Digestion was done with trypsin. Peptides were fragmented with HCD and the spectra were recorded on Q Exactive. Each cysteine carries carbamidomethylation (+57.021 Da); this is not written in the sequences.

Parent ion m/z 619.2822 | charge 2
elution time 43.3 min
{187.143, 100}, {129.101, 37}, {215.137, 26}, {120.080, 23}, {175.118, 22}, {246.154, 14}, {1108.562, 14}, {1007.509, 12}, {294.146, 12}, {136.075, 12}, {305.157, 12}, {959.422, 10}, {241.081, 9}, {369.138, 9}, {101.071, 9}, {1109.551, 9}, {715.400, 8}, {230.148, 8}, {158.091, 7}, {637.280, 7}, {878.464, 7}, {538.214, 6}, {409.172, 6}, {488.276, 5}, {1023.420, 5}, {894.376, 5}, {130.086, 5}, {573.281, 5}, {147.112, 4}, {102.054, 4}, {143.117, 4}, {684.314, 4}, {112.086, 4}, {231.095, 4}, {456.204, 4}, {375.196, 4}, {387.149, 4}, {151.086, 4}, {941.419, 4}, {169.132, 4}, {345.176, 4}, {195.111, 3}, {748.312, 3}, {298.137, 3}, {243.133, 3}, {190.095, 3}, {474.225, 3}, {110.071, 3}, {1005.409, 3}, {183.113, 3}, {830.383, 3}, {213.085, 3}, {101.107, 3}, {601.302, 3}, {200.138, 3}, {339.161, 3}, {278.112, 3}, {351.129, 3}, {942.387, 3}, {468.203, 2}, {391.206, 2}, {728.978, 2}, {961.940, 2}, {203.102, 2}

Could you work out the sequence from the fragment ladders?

The precursor m/z of 619.2822 at charge 2+ translates to a neutral mass of 1236.550 Da.

Take water plus a proton (19.018) as the start and read the y series from the C-terminus:
y1 147.112: +128.094 = K
y2 294.146: +147.034 = M(+15.99)
y3 409.172: +115.026 = D
y4 538.214: +129.042 = E
y5 637.280: +99.066 = V
y7 894.376: +257.096 = tentatively C(+57.02) + P, or E + Q, order unknown
y8 1023.420: +129.044 = E
Step from the last y ion to MH+: 214.14 = tentatively L/I + T, order unknown

Combined: [gap 214.14]E[gap 257.096]VEDM[Oxidation]K. These steps give only the mass of each gap.

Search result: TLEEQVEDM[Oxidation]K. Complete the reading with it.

TL accounts for the 214.14 gap (calc. 214.132).
EQ accounts for the 257.096 gap (calc. 257.101).
The peptide's calculated mass is 1236.554 Da.

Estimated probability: 99%
Ions assigned: {"101.071": "imm Q", "101.107": "imm K", "102.054": "imm E", "129.101": "y1-H2O", "130.086": "y1-NH3", "147.112": "y1", "187.143": "a2", "215.137": "b2", "230.148": "y2-CH4SO", "294.146": "y2", "345.176": "y3-CH4SO", "369.138": "internal EEQ-H2O", "387.149": "internal EEQ", "409.172": "y3", "538.214": "y4", "573.281": "y5-CH4SO", "637.280": "y5", "748.312": "y6-NH3", "830.383": "y7-CH4SO", "894.376": "y7", "959.422": "y8-CH4SO", "1005.409": "y8-H2O", "1023.420": "y8"}